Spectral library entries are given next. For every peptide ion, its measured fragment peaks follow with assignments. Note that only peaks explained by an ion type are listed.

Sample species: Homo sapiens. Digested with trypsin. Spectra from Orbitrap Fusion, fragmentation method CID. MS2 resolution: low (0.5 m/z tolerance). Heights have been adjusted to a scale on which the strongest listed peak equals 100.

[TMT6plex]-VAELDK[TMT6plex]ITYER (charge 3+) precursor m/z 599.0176
175.24 4 y1
329.35 6 b1
400.40 4 b2
450.21 3 y3-NH3
467.31 3 y3
520.21 100 y6 2+
529.28 15 b3
530.44 4 b3 M+1
550.21 3 y4-H2O
558.18 24 b6 2+
614.77 18 b7 2+
634.24 25 y8 2+
665.24 23 b8 2+
734.17 29 y10 2+
746.88 18 b9 2+
757.34 36 b5
758.47 15 b5 M+1
Reliability: 0.99

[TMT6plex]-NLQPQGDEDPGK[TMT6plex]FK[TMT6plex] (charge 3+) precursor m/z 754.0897
518.26 100 y5 2+
585.35 8 b3
586.38 3 b3 M+1
838.80 14 y11 2+
982.23 4 b7
983.27 2 b7 M+1
1034.39 3 y5
1226.38 19 b9
1227.35 14 b9 M+1
Reliability: 0.99

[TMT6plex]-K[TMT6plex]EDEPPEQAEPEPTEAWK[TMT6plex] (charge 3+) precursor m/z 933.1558
376.33 5 y1
416.51 12 b3 2+
480.77 10 b4 2+ or y6 2+
562.28 6 y2
563.34 2 y2 M+1
593.84 9 y8 2+
633.36 7 y3
634.40 2 y3 M+1
642.43 8 b7 2+
706.41 17 b8 2+
742.03 21 b9 2+
762.31 3 y4
806.43 100 b10 2+
831.38 14 b3
919.42 15 y14 2+ or b12 2+
960.30 34 y6 or b4
1082.89 3 b15 2+
1186.32 50 y8
1187.32 20 y8 M+1
1315.48 4 y9
1386.63 4 y10
1411.73 2 b8
1482.81 3 b9
1611.91 12 b10
1612.94 5 b10 M+1
Reliability: 0.99

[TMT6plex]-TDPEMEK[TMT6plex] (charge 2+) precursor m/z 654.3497
331.24 4 b1
376.32 17 y1
446.24 79 b2
447.30 9 b2 M+1
480.39 9 y6-H2O 2+
505.34 6 y2
636.49 26 y3
645.39 45 parent-H2O 2+
672.35 5 b4
862.57 100 y5
959.61 5 y6-H2O
Reliability: 0.85